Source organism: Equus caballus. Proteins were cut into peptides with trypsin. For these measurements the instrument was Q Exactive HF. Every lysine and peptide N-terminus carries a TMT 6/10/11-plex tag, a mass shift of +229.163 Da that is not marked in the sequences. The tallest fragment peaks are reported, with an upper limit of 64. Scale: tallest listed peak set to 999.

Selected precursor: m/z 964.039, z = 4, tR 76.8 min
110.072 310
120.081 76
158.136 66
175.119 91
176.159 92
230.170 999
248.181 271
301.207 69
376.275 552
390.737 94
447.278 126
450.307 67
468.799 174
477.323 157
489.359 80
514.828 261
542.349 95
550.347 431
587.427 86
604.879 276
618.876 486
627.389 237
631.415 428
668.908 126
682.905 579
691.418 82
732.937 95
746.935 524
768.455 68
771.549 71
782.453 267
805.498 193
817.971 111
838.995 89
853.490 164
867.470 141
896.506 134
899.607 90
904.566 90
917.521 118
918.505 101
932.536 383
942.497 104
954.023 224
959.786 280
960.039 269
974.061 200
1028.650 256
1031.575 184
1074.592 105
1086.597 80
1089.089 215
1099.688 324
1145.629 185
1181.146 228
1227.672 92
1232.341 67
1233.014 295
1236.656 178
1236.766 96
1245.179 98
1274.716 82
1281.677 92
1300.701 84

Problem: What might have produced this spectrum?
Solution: KALQEAHQQALDDLQAEEDKVNTLTK (0.99)

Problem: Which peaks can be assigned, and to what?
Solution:
immonium H: 110.07
intact tag: 230.17
y1: 376.28
b4++: 450.31
y2: 477.32
b5++: 514.83
b6++: 550.35
b1: 587.43
b7++: 618.88
y7++: 631.42
b8++: 682.91
b9++: 746.94
b3: 771.55
b10++: 782.45
y5: 805.50
y10++: 817.97
b11++: 839.00
y11++: 853.49
b12++: 896.51
b4: 899.61
y6: 904.57
y12++: 917.52
y21+++: 942.50
b13++: 954.02
precursor-NH3++++: 959.79
precursor-NH3++++ isotope: 960.04
y13++: 974.06
b5: 1028.65
y14++: 1031.58
b15++: 1074.59
y15++: 1089.09
b6: 1099.69
y16++: 1145.63
y17++: 1181.15
y18-NH3++: 1236.66
y18++: 1245.18
y19-NH3++: 1300.70

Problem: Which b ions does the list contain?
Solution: b1, b3, b4, b5, b6, b7, b8, b9, b10, b11, b12, b13 and b15.

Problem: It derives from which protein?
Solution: Myosin-7 (MYH7, Q8MJU9), residues 997 to 1022; it is shared, with other genes numbering 1.

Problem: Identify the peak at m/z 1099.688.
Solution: The identity of the m/z 1099.688 peak is b6: the first 6 residues (KALQEA), charge 1+.

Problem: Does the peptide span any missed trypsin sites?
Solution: Missed cleavages: 2; C-terminal to K1 and K20.